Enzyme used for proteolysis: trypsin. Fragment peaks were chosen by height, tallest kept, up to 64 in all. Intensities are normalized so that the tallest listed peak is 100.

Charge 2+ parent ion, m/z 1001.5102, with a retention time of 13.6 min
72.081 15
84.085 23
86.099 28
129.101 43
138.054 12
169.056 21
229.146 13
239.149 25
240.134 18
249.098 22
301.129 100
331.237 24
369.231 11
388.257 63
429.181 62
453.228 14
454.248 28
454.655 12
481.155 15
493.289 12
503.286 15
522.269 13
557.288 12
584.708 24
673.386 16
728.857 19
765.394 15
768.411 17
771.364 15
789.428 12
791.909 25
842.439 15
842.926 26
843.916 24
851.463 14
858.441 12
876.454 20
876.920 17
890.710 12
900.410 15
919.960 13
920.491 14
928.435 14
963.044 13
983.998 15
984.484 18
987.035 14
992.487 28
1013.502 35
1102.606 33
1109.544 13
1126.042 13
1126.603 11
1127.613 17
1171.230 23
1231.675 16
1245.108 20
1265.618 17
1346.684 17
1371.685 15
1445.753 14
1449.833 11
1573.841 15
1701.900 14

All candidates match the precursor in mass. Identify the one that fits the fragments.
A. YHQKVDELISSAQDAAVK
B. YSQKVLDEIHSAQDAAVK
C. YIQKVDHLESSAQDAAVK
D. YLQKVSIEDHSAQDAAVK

Option A: YHQKVDELISSAQDAAVK. Looking at matched b and y ions, we get 21 for A, 7 for B, 8 for C and 6 for D.

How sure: confident, 99%
Peak annotations: 388.257 (y4) | 503.286 (y5 +D) | 789.428 (y8 +SAQ) | 876.454 (y9 +S) | 1102.606 (y11 +LI) | 1231.675 (y12 +E) | 1346.684 (y13 +D) | 1445.753 (y14 +V) | 1573.841 (y15 +K) | 1701.900 (y16 +Q) | 851.463 (y16++) | 919.960 (y17++ +H) | 301.129 (b2 +YH) | 429.181 (b3 +Q) | 557.288 (b4 +K) | 771.364 (b6 +VD) | 900.410 (b7 +E) | 1013.502 (b8 +L) | 1126.603 (b9 +I) | 1371.685 (b12 +SSA) | 928.435 (b17++) | 129.101 (y1-H2O) | 229.146 (y2-NH3) | 858.441 (y9-H2O) | 842.439 (y16-H2O++) | 842.926 (y16-NH3++) | 1109.544 (b9-NH3) | 992.487 (p-H2O++) | 493.289 (int(HQKV)) | 72.081 (imm(V)) | 86.099 (imm(L/I))